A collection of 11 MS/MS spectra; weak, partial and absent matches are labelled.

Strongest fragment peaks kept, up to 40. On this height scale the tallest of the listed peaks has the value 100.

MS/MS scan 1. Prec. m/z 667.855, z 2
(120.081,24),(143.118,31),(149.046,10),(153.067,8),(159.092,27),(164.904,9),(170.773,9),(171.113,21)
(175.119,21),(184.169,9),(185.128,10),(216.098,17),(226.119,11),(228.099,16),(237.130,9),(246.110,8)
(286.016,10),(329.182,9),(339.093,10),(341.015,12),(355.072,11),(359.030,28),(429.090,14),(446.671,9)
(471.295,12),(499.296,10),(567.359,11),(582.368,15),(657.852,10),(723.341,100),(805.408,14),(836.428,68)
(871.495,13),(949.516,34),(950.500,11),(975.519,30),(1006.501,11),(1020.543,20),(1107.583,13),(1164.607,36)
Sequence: AVGSALIGQ(deam)NFTR, probability 0.55; alternatively AVGSALIGQN(deam)FTR, probability 0.40
Positional isomers that this scan does not fully resolve.
Explained peaks under the best match:
(120.081,24) <immonium F>,(143.118,31) <a2>,(149.046,10) <?>,(153.067,8) <?>,(159.092,27) <?>,(164.904,9) <?>,(170.773,9) <?>,(171.113,21) <b2>
(175.119,21) <y1>,(184.169,9) <?>,(185.128,10) <internal AL>,(216.098,17) <internal GSA>,(226.119,11) <?>,(228.099,16) <?>,(237.130,9) <?>,(246.110,8) <?>
(286.016,10) <?>,(329.182,9) <internal GSAL>,(339.093,10) <?>,(341.015,12) <?>,(355.072,11) <?>,(359.030,28) <?>,(429.090,14) <?>,(446.671,9) <?>
(471.295,12) <a6>,(499.296,10) <b6>,(567.359,11) <?>,(582.368,15) <?>,(657.852,10) <?>,(723.341,100) <y6>,(805.408,14) <?>,(836.428,68) <y7>
(871.495,13) <?>,(949.516,34) <y8>,(950.500,11) <?>,(975.519,30) <?>,(1006.501,11) <?>,(1020.543,20) <y9>,(1107.583,13) <y10>,(1164.607,36) <y11>

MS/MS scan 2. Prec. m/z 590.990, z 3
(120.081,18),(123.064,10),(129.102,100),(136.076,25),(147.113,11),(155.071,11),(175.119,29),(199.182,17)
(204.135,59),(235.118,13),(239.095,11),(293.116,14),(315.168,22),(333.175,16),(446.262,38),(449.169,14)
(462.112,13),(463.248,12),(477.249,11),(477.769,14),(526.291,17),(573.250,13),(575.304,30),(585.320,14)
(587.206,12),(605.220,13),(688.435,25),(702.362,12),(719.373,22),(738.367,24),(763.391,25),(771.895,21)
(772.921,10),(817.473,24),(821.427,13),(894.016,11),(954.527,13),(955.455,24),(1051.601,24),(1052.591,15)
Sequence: KVQAEYPHEVITTVR selected as M+1, probability 0.99
Theoretical neutral mass: 1768.9472 Da | Intensity explained: 32% | Cleavages seen: 7 of 14
Explained peaks:
(120.081,18) <?>,(123.064,10) <?>,(129.102,100) <?>,(136.076,25) <immonium Y>,(147.113,11) <?>,(155.071,11) <?>,(175.119,29) <y1>,(199.182,17) <?>
(204.135,59) <?>,(235.118,13) <?>,(239.095,11) <?>,(293.116,14) <?>,(315.168,22) <?>,(333.175,16) <?>,(446.262,38) <?>,(449.169,14) <?>
(462.112,13) <?>,(463.248,12) <?>,(477.249,11) <b8++>,(477.769,14) <y8++>,(526.291,17) <y9++>,(573.250,13) <?>,(575.304,30) <?>,(585.320,14) <?>
(587.206,12) <?>,(605.220,13) <?>,(688.435,25) <y6>,(702.362,12) <?>,(719.373,22) <b6>,(738.367,24) <?>,(763.391,25) <y13-NH3++>,(771.895,21) <y13++>
(772.921,10) <?>,(817.473,24) <y7>,(821.427,13) <y14++>,(894.016,11) <?>,(954.527,13) <y8>,(955.455,24) <?>,(1051.601,24) <y9>,(1052.591,15) <?>

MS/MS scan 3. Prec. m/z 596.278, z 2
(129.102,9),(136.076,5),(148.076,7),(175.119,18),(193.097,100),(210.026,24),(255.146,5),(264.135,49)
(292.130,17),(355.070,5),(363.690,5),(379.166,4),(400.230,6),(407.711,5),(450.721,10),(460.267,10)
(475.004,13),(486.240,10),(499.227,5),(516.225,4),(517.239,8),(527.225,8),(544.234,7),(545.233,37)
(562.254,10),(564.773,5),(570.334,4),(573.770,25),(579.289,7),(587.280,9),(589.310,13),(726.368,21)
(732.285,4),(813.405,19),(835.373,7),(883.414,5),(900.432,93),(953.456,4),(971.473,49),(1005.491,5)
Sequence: (cam)-YASSHEWVR, probability 0.80
Explained peaks:
(129.102,9) <?>,(136.076,5) <immonium Y>,(148.076,7) <?>,(175.119,18) <y1>,(193.097,100) <a1>,(210.026,24) <?>,(255.146,5) <?>,(264.135,49) <a2>
(292.130,17) <b2>,(355.070,5) <?>,(363.690,5) <y5++>,(379.166,4) <b3>,(400.230,6) <?>,(407.711,5) <?>,(450.721,10) <y7++>,(460.267,10) <y3>
(475.004,13) <?>,(486.240,10) <y8++>,(499.227,5) <?>,(516.225,4) <?>,(517.239,8) <?>,(527.225,8) <?>,(544.234,7) <?>,(545.233,37) <?>
(562.254,10) <?>,(564.773,5) <?>,(570.334,4) <?>,(573.770,25) <?>,(579.289,7) <?>,(587.280,9) <precursor-H2O++>,(589.310,13) <y4>,(726.368,21) <y5>
(732.285,4) <?>,(813.405,19) <y6>,(835.373,7) <?>,(883.414,5) <y7-NH3>,(900.432,93) <y7>,(953.456,4) <y8-H2O>,(971.473,49) <y8>,(1005.491,5) <?>

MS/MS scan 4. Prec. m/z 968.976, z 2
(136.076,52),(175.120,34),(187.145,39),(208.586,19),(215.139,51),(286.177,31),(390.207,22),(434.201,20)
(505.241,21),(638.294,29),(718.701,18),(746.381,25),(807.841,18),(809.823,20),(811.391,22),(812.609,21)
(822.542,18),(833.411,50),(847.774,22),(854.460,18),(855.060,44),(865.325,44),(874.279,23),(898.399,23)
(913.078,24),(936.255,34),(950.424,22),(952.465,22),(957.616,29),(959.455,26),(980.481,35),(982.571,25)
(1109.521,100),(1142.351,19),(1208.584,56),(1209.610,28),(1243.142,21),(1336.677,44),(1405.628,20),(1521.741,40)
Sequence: TLAEGQQVEFSIQDSQR selected as M+1, probability 0.99
Theoretical neutral mass: 1934.9334 Da | Intensity explained: 43% | Cleavages seen: 11 of 16
Explained peaks:
(136.076,52) <?>,(175.120,34) <y1>,(187.145,39) <a2>,(208.586,19) <?>,(215.139,51) <b2>,(286.177,31) <b3>,(390.207,22) <y3>,(434.201,20) <?>
(505.241,21) <y4>,(638.294,29) <?>,(718.701,18) <?>,(746.381,25) <y6>,(807.841,18) <?>,(809.823,20) <?>,(811.391,22) <?>,(812.609,21) <?>
(822.542,18) <?>,(833.411,50) <y7>,(847.774,22) <?>,(854.460,18) <?>,(855.060,44) <?>,(865.325,44) <?>,(874.279,23) <?>,(898.399,23) <?>
(913.078,24) <?>,(936.255,34) <?>,(950.424,22) <?>,(952.465,22) <?>,(957.616,29) <?>,(959.455,26) <precursor-H2O++>,(980.481,35) <y8>,(982.571,25) <?>
(1109.521,100) <y9>,(1142.351,19) <?>,(1208.584,56) <y10>,(1209.610,28) <?>,(1243.142,21) <?>,(1336.677,44) <?>,(1405.628,20) <?>,(1521.741,40) <y13>

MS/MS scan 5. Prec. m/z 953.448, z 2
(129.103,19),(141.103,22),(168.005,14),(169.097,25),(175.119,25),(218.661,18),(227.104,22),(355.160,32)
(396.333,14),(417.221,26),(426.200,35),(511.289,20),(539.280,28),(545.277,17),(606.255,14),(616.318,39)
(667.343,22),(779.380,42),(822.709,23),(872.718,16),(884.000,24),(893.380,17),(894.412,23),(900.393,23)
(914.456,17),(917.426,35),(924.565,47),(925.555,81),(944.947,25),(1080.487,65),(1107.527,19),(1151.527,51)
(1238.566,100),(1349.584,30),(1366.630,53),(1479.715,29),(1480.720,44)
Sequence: APEQLQSAWDYAQQGGR selected as M+1, probability 0.99
Theoretical neutral mass: 1903.8813 Da | Intensity explained: 68% | Cleavages seen: 13 of 16
Explained peaks:
(129.103,19) <?>,(141.103,22) <a2>,(168.005,14) <?>,(169.097,25) <b2>,(175.119,25) <y1>,(218.661,18) <?>,(227.104,22) <internal PE>,(355.160,32) <internal PEQ>
(396.333,14) <?>,(417.221,26) <y4>,(426.200,35) <b4>,(511.289,20) <a5>,(539.280,28) <b5>,(545.277,17) <y5>,(606.255,14) <?>,(616.318,39) <y6>
(667.343,22) <b6>,(779.380,42) <y7>,(822.709,23) <?>,(872.718,16) <?>,(884.000,24) <?>,(893.380,17) <?>,(894.412,23) <y8>,(900.393,23) <?>
(914.456,17) <?>,(917.426,35) <y16++>,(924.565,47) <?>,(925.555,81) <?>,(944.947,25) <?>,(1080.487,65) <y9>,(1107.527,19) <?>,(1151.527,51) <y10>
(1238.566,100) <y11>,(1349.584,30) <y12-NH3>,(1366.630,53) <y12>,(1479.715,29) <y13>,(1480.720,44) <y13 isotope>

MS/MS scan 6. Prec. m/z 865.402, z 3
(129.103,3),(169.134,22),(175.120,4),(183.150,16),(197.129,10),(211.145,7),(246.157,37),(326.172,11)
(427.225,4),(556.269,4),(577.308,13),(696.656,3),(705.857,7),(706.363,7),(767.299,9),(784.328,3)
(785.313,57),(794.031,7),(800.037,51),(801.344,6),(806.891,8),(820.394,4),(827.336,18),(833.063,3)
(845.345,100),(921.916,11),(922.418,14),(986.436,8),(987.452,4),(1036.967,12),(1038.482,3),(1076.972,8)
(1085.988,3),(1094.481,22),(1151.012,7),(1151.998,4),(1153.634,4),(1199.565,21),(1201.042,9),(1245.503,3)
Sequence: PVPLDTEDDSDAADGTAARPAAPDAR, probability 0.90
Theoretical neutral mass: 2593.1892 Da | Intensity explained: 45% | Cleavages seen: 11 of 25
Explained peaks:
(129.103,3) <?>,(169.134,22) <a2>,(175.120,4) <y1>,(183.150,16) <?>,(197.129,10) <b2>,(211.145,7) <?>,(246.157,37) <y2>,(326.172,11) <internal PLD>
(427.225,4) <?>,(556.269,4) <?>,(577.308,13) <y12++>,(696.656,3) <?>,(705.857,7) <y15++>,(706.363,7) <y15++ isotope>,(767.299,9) <?>,(784.328,3) <?>
(785.313,57) <?>,(794.031,7) <?>,(800.037,51) <y24+++>,(801.344,6) <?>,(806.891,8) <y17++>,(820.394,4) <?>,(827.336,18) <?>,(833.063,3) <?>
(845.345,100) <?>,(921.916,11) <y19++>,(922.418,14) <y19++ isotope>,(986.436,8) <y20++>,(987.452,4) <?>,(1036.967,12) <y21++>,(1038.482,3) <?>,(1076.972,8) <?>
(1085.988,3) <?>,(1094.481,22) <y22++>,(1151.012,7) <y23++>,(1151.998,4) <?>,(1153.634,4) <?>,(1199.565,21) <?>,(1201.042,9) <?>,(1245.503,3) <?>

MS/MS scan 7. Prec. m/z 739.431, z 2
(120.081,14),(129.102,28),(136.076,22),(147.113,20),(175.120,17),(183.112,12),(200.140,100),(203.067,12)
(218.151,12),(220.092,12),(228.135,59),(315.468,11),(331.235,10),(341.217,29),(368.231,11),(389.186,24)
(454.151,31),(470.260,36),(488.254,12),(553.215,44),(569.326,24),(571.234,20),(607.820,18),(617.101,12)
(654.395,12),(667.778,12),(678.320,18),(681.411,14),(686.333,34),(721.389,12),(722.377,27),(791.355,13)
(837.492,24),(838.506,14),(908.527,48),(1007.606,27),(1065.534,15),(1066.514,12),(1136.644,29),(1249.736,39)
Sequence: LNLSQPAVSVHLAK selected as M+1, probability 0.85
Theoretical neutral mass: 1475.8460 Da | Intensity explained: 37% | Cleavages seen: 6 of 13
Explained peaks:
(120.081,14) <?>,(129.102,28) <y1-H2O>,(136.076,22) <?>,(147.113,20) <y1>,(175.120,17) <?>,(183.112,12) <?>,(200.140,100) <a2>,(203.067,12) <?>
(218.151,12) <y2>,(220.092,12) <?>,(228.135,59) <b2>,(315.468,11) <?>,(331.235,10) <y3>,(341.217,29) <b3>,(368.231,11) <y7-H2O++>,(389.186,24) <?>
(454.151,31) <?>,(470.260,36) <?>,(488.254,12) <?>,(553.215,44) <?>,(569.326,24) <?>,(571.234,20) <?>,(607.820,18) <?>,(617.101,12) <?>
(654.395,12) <y6>,(667.778,12) <?>,(678.320,18) <?>,(681.411,14) <?>,(686.333,34) <?>,(721.389,12) <?>,(722.377,27) <?>,(791.355,13) <?>
(837.492,24) <?>,(838.506,14) <?>,(908.527,48) <?>,(1007.606,27) <?>,(1065.534,15) <?>,(1066.514,12) <?>,(1136.644,29) <y11>,(1249.736,39) <y12>

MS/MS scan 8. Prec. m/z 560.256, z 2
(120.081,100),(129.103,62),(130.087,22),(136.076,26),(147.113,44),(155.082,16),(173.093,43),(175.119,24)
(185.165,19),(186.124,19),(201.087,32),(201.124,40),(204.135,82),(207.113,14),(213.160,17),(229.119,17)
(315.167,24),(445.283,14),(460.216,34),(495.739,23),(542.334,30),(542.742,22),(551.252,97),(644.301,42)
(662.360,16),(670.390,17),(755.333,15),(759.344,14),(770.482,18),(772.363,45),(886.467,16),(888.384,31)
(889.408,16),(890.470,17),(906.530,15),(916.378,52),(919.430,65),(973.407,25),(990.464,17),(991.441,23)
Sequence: EAFQFAAEGK with a sodium ion in place of a proton (+21.982 Da) (unlocalised), probability 0.90
Explained peaks:
(120.081,100) <immonium F>,(129.103,62) <y1-H2O>,(130.087,22) <y1-NH3>,(136.076,26) <?>,(147.113,44) <y1>,(155.082,16) <?>,(173.093,43) <a2>,(175.119,24) <?>
(185.165,19) <?>,(186.124,19) <y2-H2O>,(201.087,32) <b2>,(201.124,40) <?>,(204.135,82) <y2>,(207.113,14) <?>,(213.160,17) <?>,(229.119,17) <?>
(315.167,24) <?>,(445.283,14) <?>,(460.216,34) <y8++>,(495.739,23) <y9++>,(542.334,30) <?>,(542.742,22) <?>,(551.252,97) <precursor-H2O++>,(644.301,42) <y6>
(662.360,16) <?>,(670.390,17) <?>,(755.333,15) <y7-NH3>,(759.344,14) <?>,(770.482,18) <?>,(772.363,45) <y7>,(886.467,16) <?>,(888.384,31) <a8>
(889.408,16) <?>,(890.470,17) <?>,(906.530,15) <?>,(916.378,52) <b8>,(919.430,65) <y8>,(973.407,25) <b9>,(990.464,17) <y9>,(991.441,23) <?>

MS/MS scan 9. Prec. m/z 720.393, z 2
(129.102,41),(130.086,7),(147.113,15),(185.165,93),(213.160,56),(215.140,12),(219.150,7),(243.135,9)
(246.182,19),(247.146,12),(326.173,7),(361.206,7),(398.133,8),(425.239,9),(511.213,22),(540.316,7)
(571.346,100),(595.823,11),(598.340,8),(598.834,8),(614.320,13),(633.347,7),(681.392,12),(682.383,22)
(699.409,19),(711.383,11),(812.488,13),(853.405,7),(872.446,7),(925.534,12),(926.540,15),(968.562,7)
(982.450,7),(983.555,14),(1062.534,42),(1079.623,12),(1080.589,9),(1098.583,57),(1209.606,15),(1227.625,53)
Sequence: VLEN(deam)GNIQPLDVK, probability 0.99
Theoretical neutral mass: 1438.7668 Da | Intensity explained: 76% | Cleavages seen: 10 of 12
Explained peaks:
(129.102,41) <y1-H2O>,(130.086,7) <y1-NH3>,(147.113,15) <y1>,(185.165,93) <a2>,(213.160,56) <b2>,(215.140,12) <internal LE-CO>,(219.150,7) <?>,(243.135,9) <internal LE>
(246.182,19) <y2>,(247.146,12) <?>,(326.173,7) <internal PLD>,(361.206,7) <y3>,(398.133,8) <?>,(425.239,9) <internal PLDV>,(511.213,22) <?>,(540.316,7) <?>
(571.346,100) <y5>,(595.823,11) <?>,(598.340,8) <?>,(598.834,8) <?>,(614.320,13) <y11++>,(633.347,7) <?>,(681.392,12) <y6-H2O>,(682.383,22) <y6-NH3>
(699.409,19) <y6>,(711.383,11) <precursor-H2O++>,(812.488,13) <y7>,(853.405,7) <?>,(872.446,7) <?>,(925.534,12) <?>,(926.540,15) <y8>,(968.562,7) <?>
(982.450,7) <?>,(983.555,14) <y9>,(1062.534,42) <?>,(1079.623,12) <?>,(1080.589,9) <?>,(1098.583,57) <y10>,(1209.606,15) <y11-H2O>,(1227.625,53) <y11>

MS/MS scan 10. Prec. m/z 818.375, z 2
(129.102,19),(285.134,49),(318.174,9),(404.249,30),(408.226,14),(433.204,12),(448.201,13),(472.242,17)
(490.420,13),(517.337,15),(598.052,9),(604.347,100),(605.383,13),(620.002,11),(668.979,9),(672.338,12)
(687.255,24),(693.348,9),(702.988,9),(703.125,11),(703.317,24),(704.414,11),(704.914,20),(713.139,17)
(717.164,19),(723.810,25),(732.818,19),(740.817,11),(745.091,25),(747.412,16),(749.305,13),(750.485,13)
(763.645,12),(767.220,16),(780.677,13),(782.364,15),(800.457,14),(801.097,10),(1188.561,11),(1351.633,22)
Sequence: FHYADNQVDLN(deam)GNK, probability 0.60
Explained peaks:
(129.102,19) <y1-H2O>,(285.134,49) <b2>,(318.174,9) <y3>,(404.249,30) <?>,(408.226,14) <?>,(433.204,12) <y4>,(448.201,13) <b3>,(472.242,17) <?>
(490.420,13) <?>,(517.337,15) <?>,(598.052,9) <?>,(604.347,100) <?>,(605.383,13) <?>,(620.002,11) <?>,(668.979,9) <?>,(672.338,12) <?>
(687.255,24) <?>,(693.348,9) <?>,(702.988,9) <?>,(703.125,11) <?>,(703.317,24) <?>,(704.414,11) <?>,(704.914,20) <?>,(713.139,17) <?>
(717.164,19) <?>,(723.810,25) <?>,(732.818,19) <?>,(740.817,11) <?>,(745.091,25) <?>,(747.412,16) <?>,(749.305,13) <?>,(750.485,13) <?>
(763.645,12) <?>,(767.220,16) <?>,(780.677,13) <?>,(782.364,15) <?>,(800.457,14) <?>,(801.097,10) <?>,(1188.561,11) <y11>,(1351.633,22) <y12>

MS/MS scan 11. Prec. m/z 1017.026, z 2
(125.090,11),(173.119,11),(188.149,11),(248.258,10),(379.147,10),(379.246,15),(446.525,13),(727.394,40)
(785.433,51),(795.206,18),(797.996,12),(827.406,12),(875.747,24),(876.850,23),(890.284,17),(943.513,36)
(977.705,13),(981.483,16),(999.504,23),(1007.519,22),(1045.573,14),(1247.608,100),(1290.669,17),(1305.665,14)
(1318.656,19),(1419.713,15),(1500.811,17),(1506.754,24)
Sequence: KLHFSTAPPNPDAPWTPR selected as M+1, probability 0.90
Theoretical neutral mass: 2031.0326 Da | Intensity explained: 51% | Cleavages seen: 6 of 17
Explained peaks:
(125.090,11) <?>,(173.119,11) <?>,(188.149,11) <?>,(248.258,10) <?>,(379.147,10) <?>,(379.246,15) <b3>,(446.525,13) <?>,(727.394,40) <y6>
(785.433,51) <b7>,(795.206,18) <?>,(797.996,12) <?>,(827.406,12) <y15++>,(875.747,24) <?>,(876.850,23) <?>,(890.284,17) <?>,(943.513,36) <?>
(977.705,13) <?>,(981.483,16) <?>,(999.504,23) <?>,(1007.519,22) <precursor-H2O++>,(1045.573,14) <?>,(1247.608,100) <y11>,(1290.669,17) <?>,(1305.665,14) <b12>
(1318.656,19) <y12>,(1419.713,15) <y13>,(1500.811,17) <?>,(1506.754,24) <y14>

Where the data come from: The digestion used trypsin. Instrument and fragmentation method: LTQ Orbitrap Elite, HCD.